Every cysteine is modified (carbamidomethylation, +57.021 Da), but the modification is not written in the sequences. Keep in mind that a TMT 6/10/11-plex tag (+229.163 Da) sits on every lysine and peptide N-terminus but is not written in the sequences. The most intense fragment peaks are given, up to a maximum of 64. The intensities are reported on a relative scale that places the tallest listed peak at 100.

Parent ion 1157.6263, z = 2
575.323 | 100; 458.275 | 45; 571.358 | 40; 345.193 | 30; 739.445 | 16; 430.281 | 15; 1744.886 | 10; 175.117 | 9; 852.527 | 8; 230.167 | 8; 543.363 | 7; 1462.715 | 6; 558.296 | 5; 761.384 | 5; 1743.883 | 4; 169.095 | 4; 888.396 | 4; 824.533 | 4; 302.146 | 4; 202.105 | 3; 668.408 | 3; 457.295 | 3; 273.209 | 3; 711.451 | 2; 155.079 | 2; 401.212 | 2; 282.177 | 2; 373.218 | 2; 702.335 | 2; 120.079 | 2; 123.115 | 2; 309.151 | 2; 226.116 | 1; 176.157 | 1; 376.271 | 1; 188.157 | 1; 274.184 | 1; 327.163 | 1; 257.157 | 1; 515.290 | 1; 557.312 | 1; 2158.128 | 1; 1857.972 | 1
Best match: DIIPAIPGATFLDADPGFVR (confidence 99%)
Modifications: only the fixed ones
Molecular formula: C105[13C]4H169N24[15N]O30
Monoisotopic mass: 2313.2572 Da
Explained intensity: 90%
Residues the ladder does not order: P7-D13, A14-D15, P16-F18
Ion assignments:
immonium F 120.079
int. PG 155.079
int. PA 169.095
y1 175.117
int. PGA 226.116
whole tag 230.167
y2-NH3 257.157
y2 274.184
int. IPA 282.177
int. PGF 302.146
int. PGAT 327.163
b1 345.193
int. PGFV 401.212
a2 430.281
b2 458.275
a3 543.363
y5-NH3 558.296
b3 571.358
y5 575.323
b4 668.408
a5 711.451
b5 739.445
y7 761.384
a6 824.533
b6 852.527
y14 1462.715
y17 1743.883

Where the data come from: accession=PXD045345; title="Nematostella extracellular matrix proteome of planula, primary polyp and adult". Sample species: Nematostella vectensis. Sample conditions: material: decellularized mesoglea (extracellular matrix). Protein cleavage by trypsin. Measured on Q Exactive.